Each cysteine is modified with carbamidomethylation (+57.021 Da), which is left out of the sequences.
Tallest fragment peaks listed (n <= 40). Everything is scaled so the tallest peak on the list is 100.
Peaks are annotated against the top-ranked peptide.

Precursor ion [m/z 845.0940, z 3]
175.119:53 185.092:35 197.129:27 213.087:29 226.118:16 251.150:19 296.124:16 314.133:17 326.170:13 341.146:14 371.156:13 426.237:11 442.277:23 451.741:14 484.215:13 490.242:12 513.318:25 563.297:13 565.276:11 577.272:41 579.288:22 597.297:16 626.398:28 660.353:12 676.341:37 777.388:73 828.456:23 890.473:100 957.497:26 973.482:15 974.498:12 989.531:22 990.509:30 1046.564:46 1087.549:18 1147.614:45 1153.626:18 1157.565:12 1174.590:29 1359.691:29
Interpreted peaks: [(175.119, "y1+"), (490.242, "y3+"), (577.272, "y4+"), (676.341, "y5+"), (777.388, "y6+"), (890.473, "y7+"), (1046.564, "y9+"), (1147.614, "y10+"), (1359.691, "y12+"), (185.092, "b2+"), (1174.590, "b11+"), (1157.565, "b11-NH3+"), (579.288, "b11-NH3++"), (213.087, "int. PD"), (251.150, "int. LH"), (296.124, "int. PDT-H2O"), (314.133, "int. PDT"), (371.156, "int. PDTG"), (426.237, "int. PTNL"), (563.297, "int. PTNLH")]
Likeliest peptide: SPPTNLHLEANPDTGVLTVSWER, 0.99
PTMs: none | Precursor neutral mass: 2532.260 Da | Stretches of unproven order: S1-P2, P3-N11, P12-D13, G15-V16, W21-E22

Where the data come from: The analysed material came from Homo sapiens. Fragment ions were generated by HCD.